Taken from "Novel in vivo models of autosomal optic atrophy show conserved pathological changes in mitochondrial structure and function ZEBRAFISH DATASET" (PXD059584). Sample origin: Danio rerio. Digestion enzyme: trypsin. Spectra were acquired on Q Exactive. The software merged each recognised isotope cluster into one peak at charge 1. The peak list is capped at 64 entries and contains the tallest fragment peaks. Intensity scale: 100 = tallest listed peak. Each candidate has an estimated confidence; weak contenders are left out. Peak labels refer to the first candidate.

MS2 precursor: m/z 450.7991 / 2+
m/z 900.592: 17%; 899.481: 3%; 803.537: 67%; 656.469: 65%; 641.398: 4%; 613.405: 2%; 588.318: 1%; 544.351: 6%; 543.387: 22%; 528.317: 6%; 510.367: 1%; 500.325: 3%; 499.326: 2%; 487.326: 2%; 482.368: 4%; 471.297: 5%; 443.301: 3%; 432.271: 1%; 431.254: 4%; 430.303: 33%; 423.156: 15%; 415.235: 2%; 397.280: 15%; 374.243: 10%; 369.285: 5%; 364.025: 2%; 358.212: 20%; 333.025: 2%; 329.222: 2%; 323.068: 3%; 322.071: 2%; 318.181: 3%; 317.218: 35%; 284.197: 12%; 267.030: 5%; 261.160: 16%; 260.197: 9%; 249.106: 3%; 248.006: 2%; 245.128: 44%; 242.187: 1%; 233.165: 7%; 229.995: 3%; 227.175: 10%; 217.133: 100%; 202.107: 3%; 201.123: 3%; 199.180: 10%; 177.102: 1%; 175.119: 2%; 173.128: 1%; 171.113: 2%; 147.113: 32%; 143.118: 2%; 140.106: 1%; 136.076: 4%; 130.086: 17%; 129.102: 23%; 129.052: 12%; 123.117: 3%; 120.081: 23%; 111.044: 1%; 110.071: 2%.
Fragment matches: 147.113 [y1], 260.197 [y2], 317.218 [y3], 430.303 [y4], 543.387 [y5], 656.469 [y6], 803.537 [y7], 245.128 [b2], 358.212 [b3], 471.297 [b4], 641.398 [b6], 129.102 [y1-H2O], 130.086 [y1-NH3], 242.187 [y2-H2O], 217.133 [a2], 443.301 [a4], 613.405 [a6], 900.592 [precursor], 143.118 [internal-IG-CO], 171.113 [internal-IG], 199.180 [internal-LI-CO], 227.175 [internal-LI], 233.165 [internal-FL-CO], 261.160 [internal-FL], 284.197 [internal-IIG], 374.243 [internal-FLI], 397.280 [internal-LIIG], 487.326 [internal-FLII], 120.081 [imm F]
Hits: {"PFLIIGLK": "99%"}
Modifications: none
Precursor error: -0.9 ppm
Share of listed intensity explained: 84%
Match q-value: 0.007
From protein: Importin subunit beta-1 (kpnb1, A0A0R4IMZ8)
Residues: 652-659
Species: Danio rerio
Observed mass: 899.584 Da